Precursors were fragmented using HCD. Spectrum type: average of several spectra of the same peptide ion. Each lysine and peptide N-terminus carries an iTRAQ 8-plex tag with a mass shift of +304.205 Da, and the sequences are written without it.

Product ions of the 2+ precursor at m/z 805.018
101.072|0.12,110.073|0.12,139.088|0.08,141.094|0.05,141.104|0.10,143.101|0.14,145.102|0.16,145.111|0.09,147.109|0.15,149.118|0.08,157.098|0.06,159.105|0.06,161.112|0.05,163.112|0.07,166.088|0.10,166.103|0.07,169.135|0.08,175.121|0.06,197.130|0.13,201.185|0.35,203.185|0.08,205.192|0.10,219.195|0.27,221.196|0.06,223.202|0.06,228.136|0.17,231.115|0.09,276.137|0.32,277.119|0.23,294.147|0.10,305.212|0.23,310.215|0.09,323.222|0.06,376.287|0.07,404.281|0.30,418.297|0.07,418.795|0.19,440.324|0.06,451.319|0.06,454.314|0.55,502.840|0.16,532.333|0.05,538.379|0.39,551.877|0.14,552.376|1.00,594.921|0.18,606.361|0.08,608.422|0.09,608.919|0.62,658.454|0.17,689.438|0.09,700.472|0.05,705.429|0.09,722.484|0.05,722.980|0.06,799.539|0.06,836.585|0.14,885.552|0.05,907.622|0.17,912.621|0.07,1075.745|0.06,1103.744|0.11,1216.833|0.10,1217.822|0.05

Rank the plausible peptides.
VKAPVIVQF (near certain)

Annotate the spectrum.
* 101.07 = Imm-Q
* 166.09 = y1
* 276.14 = y2-H2O
* 277.12 = y2-NH3
* 294.15 = y2
* 305.21 = whole tag
* 310.22 = internal PVI
* 376.29 = a1
* 404.28 = b1
* 502.84 = b4²⁺
* 552.38 = b5²⁺
* 608.92 = b6²⁺
* 658.45 = b7²⁺
* 700.47 = internal KAPV
* 722.48 = b8²⁺
* 722.98 = b8²⁺ M+1
* 836.59 = b2
* 907.62 = b3
* 1075.75 = a5
* 1103.74 = b5
* 1216.83 = b6
* 1217.82 = b6 M+1

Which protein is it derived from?
Fructose-bisphosphate aldolase class 2 (fbaA, P0AB71), residues 53 to 61.

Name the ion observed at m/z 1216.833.
Peak m/z 1216.833 -> b6: the first 6 residues (VKAPVI), charge 1+.

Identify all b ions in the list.
b1, b2, b3, b4, b5, b6, b7 and b8.

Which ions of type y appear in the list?
y1 and y2.